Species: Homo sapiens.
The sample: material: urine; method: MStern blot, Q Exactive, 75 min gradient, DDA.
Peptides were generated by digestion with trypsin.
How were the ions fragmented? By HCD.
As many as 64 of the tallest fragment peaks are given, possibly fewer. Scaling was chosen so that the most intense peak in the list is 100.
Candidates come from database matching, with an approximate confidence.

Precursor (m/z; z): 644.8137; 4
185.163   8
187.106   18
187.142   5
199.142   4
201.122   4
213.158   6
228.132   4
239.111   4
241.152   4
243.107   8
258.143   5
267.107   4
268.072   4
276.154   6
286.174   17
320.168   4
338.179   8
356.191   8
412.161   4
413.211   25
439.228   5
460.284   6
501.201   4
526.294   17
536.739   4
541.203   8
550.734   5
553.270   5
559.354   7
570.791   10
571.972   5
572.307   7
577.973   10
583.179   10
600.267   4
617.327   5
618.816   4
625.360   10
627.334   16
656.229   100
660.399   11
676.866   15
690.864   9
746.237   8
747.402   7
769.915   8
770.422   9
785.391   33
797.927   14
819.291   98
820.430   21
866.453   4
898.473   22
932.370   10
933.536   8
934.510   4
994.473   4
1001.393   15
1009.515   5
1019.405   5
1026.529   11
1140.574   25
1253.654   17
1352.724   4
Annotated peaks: 258.143: y2-H2O, 276.154: y2, 286.174: SVV internal, 356.191: LNQ internal, 413.211: y3, 526.294: y4, 570.791: y9++, 618.816: y10-NH3++, 625.360: y5, 627.334: y10++, 676.866: y11++, 769.915: y13++, 770.422: y13++ M+1, 785.391: y6, 898.473: y7, 1026.529: y8, 1140.574: y9, 1253.654: y10, 1352.724: y11
ID: (+42.01)-M(+15.99)PC(+57.02)AEDYLSVVLNQLC(+57.02)VLHEK
Match confidence: near certain
Molecular formula: C111H178N28O36S3; Monoisotopic mass: 2575.2121 Da; Explained intensity: 35%; Protein: Albumin (ALB, P02768); Observed mass: 2575.226 Da; Order taken from the database: M1-L8, S9-V10, E20-K21